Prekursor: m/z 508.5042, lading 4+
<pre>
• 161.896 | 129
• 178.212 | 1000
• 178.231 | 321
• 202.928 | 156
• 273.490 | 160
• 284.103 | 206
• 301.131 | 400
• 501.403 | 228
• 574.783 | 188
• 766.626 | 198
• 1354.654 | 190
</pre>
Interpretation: YHPDKNKEPGAEEK[+114.0429]FK 45%; YHPDK[+114.0429]NKEPGAEEKFK 5%
Too few site-determining ions to place the modification firmly.
Observed mass: 2029.988 Da
Labelled peaks, assuming the first: 301.131: b2; 574.783: y9^2

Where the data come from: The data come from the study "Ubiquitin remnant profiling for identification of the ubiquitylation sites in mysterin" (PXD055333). Derived from Homo sapiens. Conditions of this sample: strain: HEK293T; material: cells; genotype: mysterin RING finger and RZ finger mutant (H4014N/H4509A) overexpression; extract: K-ε-GG ubiquitin remnant peptide enrichment. Protease: trypsin. Fragment spectra were generated by HCD and measured on Orbitrap Fusion Lumos.